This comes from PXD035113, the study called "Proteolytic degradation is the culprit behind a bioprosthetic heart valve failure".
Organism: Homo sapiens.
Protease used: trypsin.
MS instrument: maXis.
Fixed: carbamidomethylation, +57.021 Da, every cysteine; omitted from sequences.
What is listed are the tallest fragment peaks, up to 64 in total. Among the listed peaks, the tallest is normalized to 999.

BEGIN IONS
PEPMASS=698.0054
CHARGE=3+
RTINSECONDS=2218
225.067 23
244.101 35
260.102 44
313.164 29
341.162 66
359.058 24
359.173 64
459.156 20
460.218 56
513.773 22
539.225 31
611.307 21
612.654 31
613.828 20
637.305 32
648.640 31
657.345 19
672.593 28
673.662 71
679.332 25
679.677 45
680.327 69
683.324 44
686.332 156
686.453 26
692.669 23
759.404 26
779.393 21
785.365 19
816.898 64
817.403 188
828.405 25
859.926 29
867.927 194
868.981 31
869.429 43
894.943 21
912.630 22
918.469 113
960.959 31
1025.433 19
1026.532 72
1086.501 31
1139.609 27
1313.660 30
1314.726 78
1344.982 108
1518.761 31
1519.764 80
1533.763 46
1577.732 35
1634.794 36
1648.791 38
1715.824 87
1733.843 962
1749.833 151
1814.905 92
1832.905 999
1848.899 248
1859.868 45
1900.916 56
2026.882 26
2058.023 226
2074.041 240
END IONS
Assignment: GW[+15.9949]VTDGFSSLKDYWSTVK
Match confidence: 40%
Precursor neutral mass: 2090.994 Da
Labelled peaks:
260.102 → b2
341.162 → b3-18
359.173 → b3
460.218 → b4
513.773 → y8^2
613.828 → y10^2
657.345 → y11^2
816.898 → y14^2
1026.532 → y8
1139.609 → y9
1313.660 → y11
1715.824 → y15-18
1733.843 → y15
1814.905 → y16-18
1832.905 → y16